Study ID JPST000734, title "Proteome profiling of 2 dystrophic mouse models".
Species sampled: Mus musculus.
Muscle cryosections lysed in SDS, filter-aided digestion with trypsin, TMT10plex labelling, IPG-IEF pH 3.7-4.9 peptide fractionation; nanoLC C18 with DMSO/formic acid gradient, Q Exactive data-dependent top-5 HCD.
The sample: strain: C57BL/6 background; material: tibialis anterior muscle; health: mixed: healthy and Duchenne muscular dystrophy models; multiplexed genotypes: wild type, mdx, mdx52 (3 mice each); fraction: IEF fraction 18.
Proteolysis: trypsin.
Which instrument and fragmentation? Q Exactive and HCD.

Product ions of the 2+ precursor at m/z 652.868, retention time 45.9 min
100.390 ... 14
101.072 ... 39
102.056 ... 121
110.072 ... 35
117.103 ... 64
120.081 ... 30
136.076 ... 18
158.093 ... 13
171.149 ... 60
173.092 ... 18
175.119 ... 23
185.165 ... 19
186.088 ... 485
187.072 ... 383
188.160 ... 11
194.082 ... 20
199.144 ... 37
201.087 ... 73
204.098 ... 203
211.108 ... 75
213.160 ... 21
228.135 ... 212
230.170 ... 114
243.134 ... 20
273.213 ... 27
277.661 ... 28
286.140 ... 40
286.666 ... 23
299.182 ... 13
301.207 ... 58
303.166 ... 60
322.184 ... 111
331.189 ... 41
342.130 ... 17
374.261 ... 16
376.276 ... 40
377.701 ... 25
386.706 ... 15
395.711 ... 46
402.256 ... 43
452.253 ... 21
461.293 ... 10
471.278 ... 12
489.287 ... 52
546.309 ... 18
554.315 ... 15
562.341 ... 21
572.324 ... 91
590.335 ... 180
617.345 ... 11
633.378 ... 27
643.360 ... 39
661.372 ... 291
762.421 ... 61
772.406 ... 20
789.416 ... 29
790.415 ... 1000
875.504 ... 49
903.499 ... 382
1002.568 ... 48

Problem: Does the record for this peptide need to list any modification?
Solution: Yes. To report: a TMT 6/10/11-plex tag on the N-terminus.

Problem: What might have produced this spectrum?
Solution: {"[+229.1629]-ATSTAELVVQG": "near certain"}

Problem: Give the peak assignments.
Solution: 790.415 (b6); 186.088 (y2-H2O); 187.072 (y2-NH3); 903.499 (b7); 661.372 (b5); 228.135 (internal VQ); 204.098 (y2); 590.335 (b4); 102.056 (imm E); 230.170 (intact tag); 572.324 (b4-H2O); 201.087 (internal AE); 762.421 (a6); 303.166 (y3); 171.149 (internal VV-CO); 301.207 (b1); 489.287 (b3); 875.504 (a7); 1002.568 (b8); 402.256 (b2); 286.140 (y3-NH3); 643.360 (b5-H2O); 101.072 (imm Q); 199.144 (internal VV); 633.378 (a5); 273.213 (a1); 213.160 (internal LV); 562.341 (a4); 243.134 (internal EL); 772.406 (b6-H2O); 185.165 (internal LV-CO); 173.092 (internal TA); 374.261 (a2); 471.278 (b3-H2O); 461.293 (a3)